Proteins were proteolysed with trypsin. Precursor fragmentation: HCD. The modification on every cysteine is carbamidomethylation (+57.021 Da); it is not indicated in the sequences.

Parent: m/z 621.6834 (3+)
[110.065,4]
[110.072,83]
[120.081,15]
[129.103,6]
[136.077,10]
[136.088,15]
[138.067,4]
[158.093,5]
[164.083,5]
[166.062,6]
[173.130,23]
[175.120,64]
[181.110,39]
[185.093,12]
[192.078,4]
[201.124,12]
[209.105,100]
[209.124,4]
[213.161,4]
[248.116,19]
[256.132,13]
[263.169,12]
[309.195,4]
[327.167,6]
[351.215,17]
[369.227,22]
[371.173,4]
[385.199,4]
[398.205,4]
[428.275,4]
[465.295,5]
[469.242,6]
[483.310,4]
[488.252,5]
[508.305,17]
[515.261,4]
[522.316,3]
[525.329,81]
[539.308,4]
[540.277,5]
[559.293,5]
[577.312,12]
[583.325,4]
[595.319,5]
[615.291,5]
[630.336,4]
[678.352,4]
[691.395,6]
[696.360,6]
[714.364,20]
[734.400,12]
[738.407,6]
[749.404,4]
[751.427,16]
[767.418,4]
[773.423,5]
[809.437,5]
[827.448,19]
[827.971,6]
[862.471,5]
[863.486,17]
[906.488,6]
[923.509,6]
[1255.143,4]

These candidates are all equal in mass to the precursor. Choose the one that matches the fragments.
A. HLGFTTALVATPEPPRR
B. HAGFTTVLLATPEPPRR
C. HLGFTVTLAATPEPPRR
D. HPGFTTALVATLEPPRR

B, HAGFTTVLLATPEPPRR. How many b and y ions match? 7 for A, 12 for B, 7 for C and 5 for D.

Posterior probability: 0.99
Marked peaks:
y1	175.12
y3	428.28
y4	525.33
y4^2	263.17
y6	751.43
y8	923.51
y15^2	827.97
y16^2	863.49
b2	209.11
b6	615.29
b7	714.36
b8	827.45
y1-NH3	158.09
y4-NH3	508.31
y6-NH3	734.40
y8-NH3	906.49
b3-H2O	248.12
b8-H2O	809.44
a2	181.11
internal TV-CO	173.13
internal TV	201.12
internal VL	213.16
internal PPR	351.22
internal PEPPR	577.31
imm. H	110.07
imm. F	120.08